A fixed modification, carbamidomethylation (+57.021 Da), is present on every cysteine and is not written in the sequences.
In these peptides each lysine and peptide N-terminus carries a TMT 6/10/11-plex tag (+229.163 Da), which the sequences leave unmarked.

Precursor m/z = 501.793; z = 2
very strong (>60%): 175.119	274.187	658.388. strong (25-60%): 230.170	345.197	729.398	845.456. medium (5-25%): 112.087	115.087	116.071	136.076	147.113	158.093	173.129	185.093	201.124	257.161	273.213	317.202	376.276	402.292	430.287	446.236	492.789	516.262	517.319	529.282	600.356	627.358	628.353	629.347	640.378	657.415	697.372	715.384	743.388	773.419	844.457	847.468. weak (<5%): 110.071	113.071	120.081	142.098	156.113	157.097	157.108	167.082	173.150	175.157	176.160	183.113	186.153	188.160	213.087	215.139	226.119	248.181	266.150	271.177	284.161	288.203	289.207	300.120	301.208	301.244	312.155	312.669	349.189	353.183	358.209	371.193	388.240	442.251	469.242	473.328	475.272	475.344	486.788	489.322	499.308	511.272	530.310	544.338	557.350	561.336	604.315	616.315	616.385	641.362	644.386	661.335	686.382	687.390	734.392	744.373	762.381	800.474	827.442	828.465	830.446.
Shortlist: {"DPSVSIR": "99%"}
Mods: only the fixed ones
Elemental formula: C40[13C]4H76N11[15N]O14
Calculated monoisotopic mass: 1001.5708 Da
Intensity explained: 53%
Cleavages seen: 6 of 6
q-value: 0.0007
Organism: Homo sapiens
Fragment ions: immonium R-NH3 (112.087), int(PS-CO) (157.097), y(1)-H2O (157.108), y(1)-NH3 (158.093), int(PS-H2O) (167.082), int(SI-CO) (173.129), y(1) (175.119), int(SI-H2O) (183.113), int(PS) (185.093), int(SI) (201.124), tag ion (230.170), int(PSV-H2O) (266.150), y(2)-NH3 (271.177), int(PSV) (284.161), y(2) (288.203), a(1) (317.202), b(1) (345.197), y(3)-NH3 (358.209), int(PSVS) (371.193), b(2) (442.251), p-H2O++ (492.789), b(3)-H2O (511.272), b(3) (529.282), y(5) (561.336), a(4) (600.356), b(4) (628.353), y(6)-H2O (640.378), y(6)-NH3 (641.362), y(6) (658.388), a(5) (687.390), b(5)-H2O (697.372), b(5) (715.384), a(6) (800.474), b(6) (828.465)

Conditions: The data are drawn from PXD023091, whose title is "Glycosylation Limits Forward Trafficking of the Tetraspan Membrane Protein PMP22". The sample was prepared from Homo sapiens. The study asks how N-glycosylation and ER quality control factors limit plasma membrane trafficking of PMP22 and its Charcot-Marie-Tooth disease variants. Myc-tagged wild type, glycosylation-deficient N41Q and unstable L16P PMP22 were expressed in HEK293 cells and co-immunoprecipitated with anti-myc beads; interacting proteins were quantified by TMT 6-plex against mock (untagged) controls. Sample details: strain: HEK293; material: cell lysate; treatment: anti-myc co-immunoprecipitation (PMP22 bait); extract: anti-myc immunoprecipitate; method: TMT 6-plex, MudPIT LC-MS/MS. The digesting enzyme was trypsin. Fragmentation = HCD.